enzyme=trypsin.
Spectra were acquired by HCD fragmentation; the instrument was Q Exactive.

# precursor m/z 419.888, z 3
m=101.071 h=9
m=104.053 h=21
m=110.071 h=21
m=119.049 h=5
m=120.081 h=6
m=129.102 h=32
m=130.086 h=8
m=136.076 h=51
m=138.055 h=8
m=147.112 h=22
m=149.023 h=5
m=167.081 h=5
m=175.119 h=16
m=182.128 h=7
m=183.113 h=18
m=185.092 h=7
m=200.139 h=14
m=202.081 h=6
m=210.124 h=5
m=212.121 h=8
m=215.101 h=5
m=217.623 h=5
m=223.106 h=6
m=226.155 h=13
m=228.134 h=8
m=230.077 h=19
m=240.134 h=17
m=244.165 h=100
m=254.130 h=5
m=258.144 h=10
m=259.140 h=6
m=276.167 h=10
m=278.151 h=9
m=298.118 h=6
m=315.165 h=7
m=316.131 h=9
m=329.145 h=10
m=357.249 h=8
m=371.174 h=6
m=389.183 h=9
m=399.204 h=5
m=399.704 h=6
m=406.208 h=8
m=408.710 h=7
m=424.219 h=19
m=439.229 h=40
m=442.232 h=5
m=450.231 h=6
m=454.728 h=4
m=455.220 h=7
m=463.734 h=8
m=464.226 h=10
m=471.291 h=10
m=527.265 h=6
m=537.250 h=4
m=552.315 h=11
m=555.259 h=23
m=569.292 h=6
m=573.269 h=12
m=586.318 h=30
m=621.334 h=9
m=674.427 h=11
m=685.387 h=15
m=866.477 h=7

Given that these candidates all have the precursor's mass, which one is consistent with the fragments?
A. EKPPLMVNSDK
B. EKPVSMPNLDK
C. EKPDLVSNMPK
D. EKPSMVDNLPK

EKPSMVDNLPK (D).

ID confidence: confident
Interpreted peaks: 104.05 = imm. M | 129.10 = y1-H2O | 130.09 = y1-NH3 | 147.11 = y1 | 226.16 = y2-H2O | 240.13 = b2-H2O | 244.17 = y2 | 258.14 = b2 | 316.13 = int(PSM) | 329.15 = int(VDN) | 357.25 = y3 | 424.22 = b4-H2O | 442.23 = b4 | 471.29 = y4 | 555.26 = b5-H2O | 569.29 = y5-NH3 | 573.27 = b5 | 586.32 = y5 | 685.39 = y6